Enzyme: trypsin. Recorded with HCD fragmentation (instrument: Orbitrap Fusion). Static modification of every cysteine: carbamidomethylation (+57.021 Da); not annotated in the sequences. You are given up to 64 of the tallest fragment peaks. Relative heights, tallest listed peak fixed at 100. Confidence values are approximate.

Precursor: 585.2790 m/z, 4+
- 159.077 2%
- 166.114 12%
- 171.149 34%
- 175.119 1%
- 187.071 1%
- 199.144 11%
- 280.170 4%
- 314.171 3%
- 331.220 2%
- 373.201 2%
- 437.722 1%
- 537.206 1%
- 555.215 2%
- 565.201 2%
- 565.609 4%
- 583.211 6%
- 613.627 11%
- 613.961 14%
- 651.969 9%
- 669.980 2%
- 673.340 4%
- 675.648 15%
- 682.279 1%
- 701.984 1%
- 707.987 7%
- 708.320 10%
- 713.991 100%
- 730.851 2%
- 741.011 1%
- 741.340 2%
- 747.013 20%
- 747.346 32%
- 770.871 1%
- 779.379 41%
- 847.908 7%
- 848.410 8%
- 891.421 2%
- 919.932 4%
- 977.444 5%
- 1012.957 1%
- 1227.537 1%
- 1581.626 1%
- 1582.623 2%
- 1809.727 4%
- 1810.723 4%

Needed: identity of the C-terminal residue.
R = arginine.

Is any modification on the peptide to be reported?
None to report.

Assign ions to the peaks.
713.991 → y19^3+
779.379 → y13^2+
171.149 → a2
747.346 → y20^3+ isotope
747.013 → y20^3+
675.648 → y18^3+
613.961 → y16^3+ isotope
166.114 → y2^2+
613.627 → y16^3+
199.144 → b2
651.969 → y17^3+
848.410 → y14^2+ isotope
847.908 → y14^2+
977.444 → y17^2+
673.340 → y11^2+
280.170 → y4^2+
565.609 → y14^3+
919.932 → y16^2+
314.171 → b3
891.421 → y15^2+
331.220 → y2
159.077 → int DA-CO
730.851 → y12^2+
373.201 → y6^2+
187.071 → int DA
770.871 → y13-NH3^2+
175.119 → y1
437.722 → y7^2+

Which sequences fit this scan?
VVDADGSHPDLTQEEADLDRR
Match probability: 0.99
Alternatives: none in contention

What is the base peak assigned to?
The peak at m/z 713.991 is assigned to y19^3+, which represents the last 19 residues (DADGSHPDLTQEEADLDRR), charge 3+.

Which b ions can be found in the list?
b2 and b3.

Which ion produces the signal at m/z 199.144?
That's b2 at m/z 199.144, in other words the first 2 residues (VV), charge 1+.

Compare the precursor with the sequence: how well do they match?
+1.5 ppm, based on a calculated m/z of 585.2781.